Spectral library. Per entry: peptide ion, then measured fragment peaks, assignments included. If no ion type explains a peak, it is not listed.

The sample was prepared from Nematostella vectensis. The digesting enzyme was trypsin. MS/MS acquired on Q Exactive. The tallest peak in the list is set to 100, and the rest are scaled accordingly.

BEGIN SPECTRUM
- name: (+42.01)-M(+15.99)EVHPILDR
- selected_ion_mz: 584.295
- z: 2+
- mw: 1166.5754
mass,I(rel),Ion
102.0549,7,Imm-E
110.0711,100,Imm-H
175.1182,45,y1
190.0524,51,b1
211.1431,7,int. PI
235.1180,5,int. HP
237.1336,6,int. VH
255.0964,20,b2-CH4SO
319.0943,19,b2
354.1646,5,b3-CH4SO
366.7097,5,y6-H2O++
375.7150,10,y6++
403.2285,7,y3
491.2229,5,b4-CH4SO
516.3125,5,y4
596.3372,7,y5-NH3
613.3641,94,y5
750.4224,28,y6
849.4894,7,y7
978.5324,7,y8
END SPECTRUM
Match confidence: 99%